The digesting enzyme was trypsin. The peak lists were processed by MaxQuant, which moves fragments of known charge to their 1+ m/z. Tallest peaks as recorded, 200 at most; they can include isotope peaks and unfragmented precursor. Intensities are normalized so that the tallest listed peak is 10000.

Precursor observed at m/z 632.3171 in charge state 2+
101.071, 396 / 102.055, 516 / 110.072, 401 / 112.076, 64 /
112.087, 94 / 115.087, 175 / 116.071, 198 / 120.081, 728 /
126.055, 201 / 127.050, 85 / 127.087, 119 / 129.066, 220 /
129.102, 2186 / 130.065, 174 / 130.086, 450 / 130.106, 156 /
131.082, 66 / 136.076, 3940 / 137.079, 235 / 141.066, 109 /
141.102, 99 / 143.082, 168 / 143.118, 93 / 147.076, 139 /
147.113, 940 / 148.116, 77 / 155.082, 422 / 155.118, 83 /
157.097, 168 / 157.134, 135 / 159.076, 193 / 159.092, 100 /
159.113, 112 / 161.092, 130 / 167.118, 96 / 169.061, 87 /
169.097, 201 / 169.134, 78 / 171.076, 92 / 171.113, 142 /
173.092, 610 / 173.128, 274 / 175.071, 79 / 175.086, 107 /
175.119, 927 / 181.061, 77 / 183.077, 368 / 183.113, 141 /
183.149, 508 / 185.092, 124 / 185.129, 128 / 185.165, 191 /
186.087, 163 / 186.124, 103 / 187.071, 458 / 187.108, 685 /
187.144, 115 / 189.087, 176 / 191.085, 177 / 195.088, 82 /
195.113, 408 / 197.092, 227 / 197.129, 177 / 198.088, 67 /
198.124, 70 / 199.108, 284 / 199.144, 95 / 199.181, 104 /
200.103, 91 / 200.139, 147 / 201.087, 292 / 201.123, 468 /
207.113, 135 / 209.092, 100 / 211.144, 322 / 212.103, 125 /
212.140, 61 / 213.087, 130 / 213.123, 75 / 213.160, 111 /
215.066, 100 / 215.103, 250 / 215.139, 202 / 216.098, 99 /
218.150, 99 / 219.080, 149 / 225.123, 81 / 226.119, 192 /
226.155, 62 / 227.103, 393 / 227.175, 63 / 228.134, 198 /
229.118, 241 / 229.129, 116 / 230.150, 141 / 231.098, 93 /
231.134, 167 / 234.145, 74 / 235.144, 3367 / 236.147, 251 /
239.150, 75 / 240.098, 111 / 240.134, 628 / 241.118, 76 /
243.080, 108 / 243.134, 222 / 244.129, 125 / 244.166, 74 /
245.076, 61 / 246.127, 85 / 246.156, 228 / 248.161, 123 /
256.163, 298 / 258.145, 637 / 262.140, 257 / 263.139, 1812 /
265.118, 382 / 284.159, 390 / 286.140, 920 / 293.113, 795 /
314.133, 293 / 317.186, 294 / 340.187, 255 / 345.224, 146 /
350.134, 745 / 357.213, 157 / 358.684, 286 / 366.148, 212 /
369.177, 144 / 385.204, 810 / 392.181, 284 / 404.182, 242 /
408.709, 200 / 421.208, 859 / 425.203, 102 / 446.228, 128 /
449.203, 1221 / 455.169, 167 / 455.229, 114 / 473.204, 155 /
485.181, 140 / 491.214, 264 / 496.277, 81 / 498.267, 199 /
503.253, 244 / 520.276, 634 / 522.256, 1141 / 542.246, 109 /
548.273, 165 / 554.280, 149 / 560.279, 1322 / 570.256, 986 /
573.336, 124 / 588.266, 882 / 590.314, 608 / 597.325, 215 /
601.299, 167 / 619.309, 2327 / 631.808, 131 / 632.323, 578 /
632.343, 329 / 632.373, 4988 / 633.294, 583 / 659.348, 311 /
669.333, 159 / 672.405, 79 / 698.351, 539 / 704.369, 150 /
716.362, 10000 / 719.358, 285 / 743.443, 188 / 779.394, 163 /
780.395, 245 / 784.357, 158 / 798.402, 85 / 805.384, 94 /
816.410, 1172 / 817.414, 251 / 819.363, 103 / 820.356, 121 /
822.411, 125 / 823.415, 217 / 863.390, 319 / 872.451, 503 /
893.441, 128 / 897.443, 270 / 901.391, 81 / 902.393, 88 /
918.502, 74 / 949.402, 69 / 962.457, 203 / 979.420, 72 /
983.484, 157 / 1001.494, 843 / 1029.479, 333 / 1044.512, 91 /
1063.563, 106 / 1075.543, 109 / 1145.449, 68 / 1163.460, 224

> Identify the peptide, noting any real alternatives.
VYEGVPPPYDK - 99%

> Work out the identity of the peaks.
102.055 immonium E | 129.102 y1-H2O | 130.086 y1-NH3 | 130.106 y1-H2O isotope | 136.076 immonium Y | 137.079 immonium Y isotope | 147.113 y1 | 148.116 y1 isotope | 157.097 internal-GV | 159.076 internal-EG-CO | 167.118 internal-PP-CO | 169.061 internal-EG-H2O | 169.134 internal-VP-CO | 187.071 internal-EG | 195.113 internal-PP | 197.129 internal-VP | 235.144 a2 | 236.147 a2 isotope | 244.129 y2-H2O | 262.140 y2 | 263.139 b2 | 265.118 internal-YE-CO | 286.140 internal-EGV | 293.113 internal-YE | 350.134 internal-YEG | 358.684 y6²⁺ | 392.181 b3 | 421.208 a4 | 425.203 y3 | 449.203 b4 | 455.229 internal-PPPY | 473.204 internal-PPYD | 520.276 a5 | 522.256 y4 | 548.273 b5 | 570.256 internal-PPPYD | 601.299 y5-H2O | 619.309 y5 | 698.351 y6-H2O | 716.362 y6 | 798.402 y7-NH3 | 872.451 y8 | 983.484 y9-H2O | 1001.494 y9

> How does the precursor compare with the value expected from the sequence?
With a calculated m/z of 632.3164, the error comes to +1.1 ppm.